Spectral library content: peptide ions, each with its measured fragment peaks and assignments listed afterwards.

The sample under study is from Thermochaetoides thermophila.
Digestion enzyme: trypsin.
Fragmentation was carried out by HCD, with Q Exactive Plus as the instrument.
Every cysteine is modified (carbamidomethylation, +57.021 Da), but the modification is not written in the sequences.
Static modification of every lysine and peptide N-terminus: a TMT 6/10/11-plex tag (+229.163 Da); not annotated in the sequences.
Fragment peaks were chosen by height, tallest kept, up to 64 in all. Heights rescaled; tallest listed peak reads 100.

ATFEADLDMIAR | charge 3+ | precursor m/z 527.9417
[
102.055, 11 <imm(E)>
104.053, 4 <imm(M)>
120.080, 17 <imm(F)>
158.092, 3 <y1-NH3>
159.076, 2 <AD-CO internal>
173.464, 4
173.473, 2
175.118, 17 <y1>
187.071, 7 <AD internal>
201.123, 13 <DL-CO internal>
201.138, 2
217.136, 3
219.079, 3 <DM-CO internal>
229.117, 9 <DL internal>
229.129, 6 <y2-NH3>
230.169, 5 <tag ion>
246.155, 14 <y2>
247.074, 6 <DM internal>
261.167, 2
273.211, 2 <a1>
277.117, 2 <FE internal>
298.103, 3
301.206, 9 <b1>
339.685, 4
342.212, 3 <y3-NH3>
344.144, 5 <DLD internal>
358.228, 2
359.239, 22 <y3>
360.157, 4 <LDM internal>
374.258, 2 <a2>
375.204, 2
376.274, 2
384.243, 4 <b2-H2O>
402.254, 32 <b2>
462.761, 3
473.253, 2 <y4-NH3>
484.327, 2
490.279, 59 <y4>
490.312, 2
505.295, 2
521.327, 10 <a3>
531.312, 5 <b3-H2O>
548.319, 3
549.322, 61 <b3>
587.295, 3 <y5-H2O>
588.278, 2 <y5-NH3>
605.306, 100 <y5>
650.370, 12 <a4>
677.362, 4
678.364, 88 <b4>
718.390, 35 <y6>
721.408, 3 <a5>
731.390, 2 <b5-H2O>
749.402, 19 <b5>
792.444, 3
815.407, 3 <y7-H2O>
833.417, 35 <y7>
846.417, 7 <b6-H2O>
863.426, 4
864.428, 93 <b6>
886.443, 3 <y8-H2O>
904.454, 18 <y8>
1074.527, 2 <b8-H2O>
1092.537, 9 <b8>
]
Estimated confidence: firm, 99%

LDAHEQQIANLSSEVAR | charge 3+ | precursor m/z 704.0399
[
110.071, 18 <imm(H)>
173.469, 29
175.118, 7 <y1>
230.170, 35 <tag ion>
240.097, 8
248.180, 15
301.206, 11
319.693, 13
333.691, 23 <b4(2+)>
376.275, 9
384.215, 7
398.212, 30 <b5(2+)>
400.274, 9
406.727, 10
433.296, 20
448.244, 14
458.279, 27 <b2>
462.241, 59 <b6(2+)>
470.755, 27
512.273, 25
517.760, 18 <b7-NH3(2+)>
526.271, 83 <b7(2+)>
529.317, 45 <b3>
546.380, 22
561.298, 7 <y5>
574.802, 7
582.813, 14 <b8(2+)>
611.844, 7
612.346, 8
618.332, 8 <b9(2+)>
625.841, 18
648.330, 35 <y6>
661.359, 38
666.377, 30 <b4>
675.352, 10 <b10(2+)>
675.421, 25
683.408, 10
698.071, 17
717.903, 24
761.410, 17 <y7>
782.424, 34
788.504, 13
790.954, 9
795.417, 26 <b5>
839.465, 12
855.475, 11
858.441, 10
859.532, 11
860.548, 7
875.457, 45 <y8>
887.461, 9
905.007, 8
905.518, 13
923.476, 12 <b6>
940.526, 6
941.027, 9
946.492, 100 <y9>
957.466, 10
968.036, 6
969.035, 9
976.547, 31
977.048, 44
1059.578, 38 <y10>
1187.636, 23 <y11>
]
Estimated confidence: firm, 99%

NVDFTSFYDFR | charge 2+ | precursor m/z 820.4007
[
120.080, 14 <imm(F)>
136.075, 8 <imm(Y)>
158.091, 3 <y1-NH3>
159.091, 3
173.464, 12
173.474, 3
175.118, 14 <y1>
183.149, 2
190.097, 3
230.169, 20 <tag ion>
235.107, 3 <SF internal>
248.180, 8
305.159, 8 <y2-NH3>
316.217, 5 <a1>
322.186, 100 <y2>
322.209, 2
344.212, 14 <b1>
376.275, 8
394.710, 2
415.286, 6 <a2>
420.187, 2 <y3-NH3>
443.279, 8 <b2>
447.308, 2
473.329, 2
491.301, 3
531.285, 2
547.383, 2
558.307, 30 <b3>
583.252, 2 <y4-NH3>
677.376, 2 <a4>
701.438, 5
705.375, 8 <b4>
708.407, 3
773.889, 3
774.387, 5
788.414, 2 <b5-H2O>
798.390, 2
806.423, 9 <b5>
811.397, 4 <p-H2O(2+)>
811.890, 10 <p-NH3(2+)>
825.541, 3
834.375, 4 <y6>
840.407, 4
865.454, 2 <a6>
875.446, 5 <b6-H2O>
893.454, 12 <b6>
935.417, 3 <y7>
1012.532, 4 <a7>
1022.509, 5 <b7-H2O>
1040.519, 9 <b7>
1082.489, 23 <y8>
1197.518, 9 <y9>
1203.580, 5 <b8>
1296.587, 6 <y10>
1301.590, 3 <b9-NH3>
1317.601, 2
1318.612, 39 <b9>
1410.628, 5
1465.662, 3
1467.657, 2
1481.661, 3
1482.664, 13
1484.675, 13
1485.674, 21
]
Estimated confidence: firm, 99%

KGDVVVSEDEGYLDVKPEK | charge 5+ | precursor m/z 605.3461
[
102.055, 6 <imm(E)>
119.049, 3
136.075, 75 <imm(Y)>
173.468, 3
175.119, 3
193.097, 6
217.081, 5 <SE internal>
229.118, 4 <LD internal>
230.170, 30 <tag ion>
245.076, 8 <ED internal>
248.180, 5
249.159, 3
301.688, 11 <y3(2+)>
302.097, 4 <DEG internal>
330.270, 3
332.108, 5 <SED internal>
376.275, 15 <y1>
380.241, 25 <b3(2+)>
386.259, 10
429.775, 15 <b4(2+)>
457.333, 6 <VK internal>
465.312, 10
478.808, 5
479.309, 45 <b5(2+)>
505.318, 8 <y2>
514.846, 5
528.341, 4
528.844, 49 <b6(2+)>
544.366, 3
563.355, 13 <b7-H2O(2+)>
572.360, 53 <b7(2+)>
586.864, 8
587.365, 89 <y6(2+)>
601.363, 3
602.370, 81 <y3>
622.884, 5
627.876, 10 <b8-H2O(2+)>
636.381, 3
636.881, 26 <b8(2+)>
643.406, 6
643.907, 72 <y7(2+)>
685.387, 6 <b9-H2O(2+)>
685.444, 13 <LDVK internal>
693.894, 8
694.394, 92 <b9(2+)>
725.439, 14 <y8(2+)>
744.919, 6
753.950, 28 <y9(2+)>
758.414, 3
758.916, 33 <b10(2+)>
778.420, 11 <b11-H2O(2+)>
786.926, 10
787.426, 100 <b11(2+)>
818.472, 4 <y10(2+)>
854.961, 11
858.549, 3 <b4>
868.959, 11 <b12(2+)>
875.983, 4 <y11(2+)>
957.612, 6 <b5>
983.015, 3 <b14(2+)>
1018.609, 3
1019.606, 5
1056.684, 4 <b6>
1132.690, 3
]
Estimated confidence: firm, 99%

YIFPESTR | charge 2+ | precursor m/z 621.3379
[
110.071, 7
112.086, 5 <imm(R-NH3)>
120.080, 15 <imm(F)>
136.075, 5 <imm(Y)>
158.092, 9 <y1-NH3>
173.461, 7
173.471, 15
175.118, 47 <y1>
188.159, 4
189.086, 4 <ST internal>
227.102, 8 <PE internal>
228.133, 7
230.169, 64 <tag ion>
248.179, 11
249.122, 7
257.122, 4
259.139, 8 <y2-NH3>
277.117, 13
296.122, 4
340.160, 9
346.170, 8 <y3-NH3>
363.197, 39 <y3>
365.237, 20 <a1>
376.274, 23
393.232, 48 <b1>
406.159, 9
439.199, 4
478.321, 12 <a2>
489.358, 4
504.333, 12
506.316, 45 <b2>
529.261, 5
572.265, 18 <y5-NH3>
575.369, 20
589.292, 26 <y5>
599.323, 10
606.333, 6
612.334, 18 <p-H2O(2+)>
625.390, 8 <a3>
652.381, 4
653.384, 80 <b3>
688.453, 11
691.417, 6
719.336, 7 <y6-NH3>
736.360, 34 <y6>
744.880, 7
770.531, 25
783.903, 4
835.522, 4
849.444, 43 <y7>
851.489, 10 <a5>
879.479, 38 <b5>
916.532, 14
938.522, 6
948.500, 6 <b6-H2O>
966.510, 14 <b6>
1012.507, 35
1066.521, 5
1067.536, 9
1069.530, 10
1083.538, 20
1084.544, 71
1086.551, 81
1087.552, 100
]
Estimated confidence: firm, 99%

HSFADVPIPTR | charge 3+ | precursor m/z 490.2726
[
102.055, 4
110.071, 8 <imm(H)>
120.080, 21 <imm(F)>
136.075, 6
158.092, 6 <y1-NH3>
173.465, 6
175.118, 22 <y1>
183.149, 20 <PI-CO internal>
211.143, 7 <PI internal>
227.634, 4 <b2(2+)>
230.169, 23 <tag ion>
232.140, 16
248.180, 14
262.150, 3
278.165, 4
287.170, 21
292.162, 4 <b3-H2O(2+)>
292.181, 4 <y5(2+)>
301.167, 10 <b3(2+)>
336.686, 10 <b4(2+)>
343.253, 6
356.191, 15 <y3-NH3>
365.237, 4
367.227, 13 <b1>
373.218, 48 <y3>
376.275, 10
394.199, 49 <b5(2+)>
436.249, 5 <b2-H2O>
447.312, 6
454.259, 19 <b2>
455.598, 10
456.335, 3
457.297, 9
457.772, 8
457.824, 9
471.998, 4
472.294, 8
481.263, 4
485.326, 6
486.301, 8 <y4>
543.284, 5 <y10-NH3(2+)>
583.355, 100 <y5>
600.029, 5
601.323, 8 <b3>
604.366, 4
619.365, 6
637.293, 4
654.816, 4
655.318, 4
660.338, 6
672.365, 8 <b4>
682.424, 8 <y6>
720.412, 5
748.407, 15
750.373, 4
787.392, 71 <b5>
797.450, 7 <y7>
805.431, 5
807.396, 4
822.413, 8
823.415, 12
824.422, 18
833.434, 12
886.460, 8 <b6>
]
Estimated confidence: firm, 99%